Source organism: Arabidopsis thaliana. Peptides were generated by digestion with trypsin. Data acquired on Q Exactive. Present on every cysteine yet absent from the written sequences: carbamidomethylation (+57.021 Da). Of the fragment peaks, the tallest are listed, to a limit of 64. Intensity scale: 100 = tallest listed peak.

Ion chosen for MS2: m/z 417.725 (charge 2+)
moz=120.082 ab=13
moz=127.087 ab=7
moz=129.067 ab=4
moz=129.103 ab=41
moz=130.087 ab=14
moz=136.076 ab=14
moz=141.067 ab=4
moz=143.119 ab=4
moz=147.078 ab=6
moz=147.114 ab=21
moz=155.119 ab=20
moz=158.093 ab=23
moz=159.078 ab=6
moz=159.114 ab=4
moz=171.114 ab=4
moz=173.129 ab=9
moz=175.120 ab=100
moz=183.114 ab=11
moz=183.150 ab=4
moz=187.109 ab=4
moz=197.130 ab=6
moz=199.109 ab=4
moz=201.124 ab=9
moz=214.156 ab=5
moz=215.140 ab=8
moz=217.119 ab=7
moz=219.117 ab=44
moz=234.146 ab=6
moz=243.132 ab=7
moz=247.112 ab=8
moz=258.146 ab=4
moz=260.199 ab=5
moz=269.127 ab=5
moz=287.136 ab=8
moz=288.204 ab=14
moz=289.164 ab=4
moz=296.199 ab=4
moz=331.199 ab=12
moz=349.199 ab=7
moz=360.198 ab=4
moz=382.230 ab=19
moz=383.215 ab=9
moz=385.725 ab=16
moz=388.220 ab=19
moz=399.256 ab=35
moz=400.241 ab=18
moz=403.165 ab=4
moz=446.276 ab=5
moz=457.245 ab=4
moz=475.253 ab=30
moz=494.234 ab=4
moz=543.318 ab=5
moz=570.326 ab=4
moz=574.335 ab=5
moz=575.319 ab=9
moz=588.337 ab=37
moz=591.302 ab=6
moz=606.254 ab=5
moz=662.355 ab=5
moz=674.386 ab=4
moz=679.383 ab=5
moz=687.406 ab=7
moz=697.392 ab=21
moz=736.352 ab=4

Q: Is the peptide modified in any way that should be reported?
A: Yes. On the peptide: oxidation on M1.

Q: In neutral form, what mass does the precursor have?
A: Subtract 1.00728 from the m/z and multiply the result by 2: 833.435 Da.

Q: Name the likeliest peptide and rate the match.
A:
- M[+15.9949]VLSGPSK - 99%

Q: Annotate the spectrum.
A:
| m/z | ion |
|---|---|
| 147.114 | y(1) |
| 234.146 | y(2) |
| 331.199 | y(3) |
| 388.220 | y(4) |
| 475.253 | y(5) |
| 588.337 | y(6) |
| 687.406 | y(7) |
| 247.112 | b(2) |
| 360.198 | b(3) |
| 129.103 | y(1)-H2O |
| 130.087 | y(1)-NH3 |
| 217.119 | y(2)-NH3 |
| 457.245 | y(5)-H2O |
| 570.326 | y(6)-H2O |
| 183.114 | b(2)-CH4SO |
| 296.199 | b(3)-CH4SO |
| 219.117 | a(2) |
| 385.725 | prec-CH4SO²⁺ |
| 258.146 | LSG internal |